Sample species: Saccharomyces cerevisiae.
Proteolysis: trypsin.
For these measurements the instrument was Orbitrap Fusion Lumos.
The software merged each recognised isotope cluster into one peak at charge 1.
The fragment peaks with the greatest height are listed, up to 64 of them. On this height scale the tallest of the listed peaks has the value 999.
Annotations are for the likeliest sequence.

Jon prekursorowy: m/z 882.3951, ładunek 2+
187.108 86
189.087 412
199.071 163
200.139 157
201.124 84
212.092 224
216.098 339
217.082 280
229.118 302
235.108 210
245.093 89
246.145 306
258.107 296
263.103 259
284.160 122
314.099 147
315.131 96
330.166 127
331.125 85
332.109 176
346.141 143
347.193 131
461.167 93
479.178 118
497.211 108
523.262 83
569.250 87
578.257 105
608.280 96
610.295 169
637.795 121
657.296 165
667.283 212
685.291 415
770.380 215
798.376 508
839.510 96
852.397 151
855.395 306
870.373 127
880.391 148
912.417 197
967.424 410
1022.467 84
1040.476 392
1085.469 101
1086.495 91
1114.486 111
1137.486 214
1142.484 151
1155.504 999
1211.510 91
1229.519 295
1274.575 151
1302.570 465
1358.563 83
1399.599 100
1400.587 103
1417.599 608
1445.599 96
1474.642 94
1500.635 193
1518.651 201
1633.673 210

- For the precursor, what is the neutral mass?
  The value is 1762.776 Da, the product of (m/z − 1.00728) and 2.

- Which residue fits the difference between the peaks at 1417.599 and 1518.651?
  Measured gap 101.052 versus residue mass 101.048: a match to threonine (T).

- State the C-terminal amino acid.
  The residue is leucine or isoleucine (L/I).

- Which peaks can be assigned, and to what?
  1155.504 = b12 | 1417.599 = b14 | 798.376 = b8 | 1302.570 = b13 | 685.291 = b7 | 189.087 = b2 | 1040.476 = b11 | 216.098 = int. NT | 246.145 = y2 | 855.395 = b9 | 229.118 = y2-NH3 | 258.107 = b3-H2O | 217.082 = int. DT | 263.103 = int. DF | 770.380 = a8 | 1137.486 = b12-H2O | 667.283 = b7-H2O | 235.108 = int. DF-CO | 1518.651 = b15 | 912.417 = b10 | 1500.635 = b15-H2O | 657.296 = a7 | 199.071 = int. DT-H2O | 1274.575 = a13 | 347.193 = y3 | 330.166 = y3-NH3 | 479.178 = int. DFDT | 578.257 = b12++ | 1399.599 = b14-H2O | 315.131 = b4-H2O | 569.250 = b12-H2O++ | 331.125 = int. DTN | 1022.467 = b11-H2O

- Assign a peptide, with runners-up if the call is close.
    STSGNTHLGGQDFDTNL, 0.99